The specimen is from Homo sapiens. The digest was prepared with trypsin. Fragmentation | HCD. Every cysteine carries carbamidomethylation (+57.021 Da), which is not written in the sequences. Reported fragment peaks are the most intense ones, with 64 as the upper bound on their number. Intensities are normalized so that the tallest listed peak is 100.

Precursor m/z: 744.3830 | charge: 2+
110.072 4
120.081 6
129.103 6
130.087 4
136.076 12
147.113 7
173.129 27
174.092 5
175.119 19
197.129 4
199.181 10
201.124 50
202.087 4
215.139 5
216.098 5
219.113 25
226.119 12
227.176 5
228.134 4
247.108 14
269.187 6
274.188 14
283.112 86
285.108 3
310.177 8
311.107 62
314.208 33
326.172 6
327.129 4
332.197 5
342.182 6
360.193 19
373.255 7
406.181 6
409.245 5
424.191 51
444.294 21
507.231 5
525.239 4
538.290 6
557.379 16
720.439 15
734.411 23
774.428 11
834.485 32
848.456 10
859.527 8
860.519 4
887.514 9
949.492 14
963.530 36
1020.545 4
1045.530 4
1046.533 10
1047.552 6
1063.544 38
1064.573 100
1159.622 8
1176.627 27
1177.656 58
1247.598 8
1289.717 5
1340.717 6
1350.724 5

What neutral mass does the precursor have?
1486.751 Da; that is (m/z − 1.00728) times 2.

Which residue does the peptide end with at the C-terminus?
R, that is, arginine.

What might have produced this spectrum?
M(ox)YLTENYIAVVR
Certainty: 99%
Other possibilities: nothing close

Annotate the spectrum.
136.076 imm. Y, 175.119 y(1), 197.129 int. LT-18, 215.139 int. LT, 247.108 b(2)-64, 274.188 y(2), 283.112 a(2), 311.107 b(2), 360.193 b(3)-64, 373.255 y(3), 406.181 b(3)-18, 424.191 b(3), 444.294 y(4), 507.231 b(4)-18, 525.239 b(4), 557.379 y(5), 720.439 y(6), 834.485 y(7), 963.530 y(8), 1047.552 y(9)-17, 1064.573 y(9), 1177.656 y(10), 1340.717 y(11)

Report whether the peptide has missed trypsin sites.
No.

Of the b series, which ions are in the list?
b2, b3 and b4.

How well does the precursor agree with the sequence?
m/z (calc) = 744.3818; error = +1.6 ppm.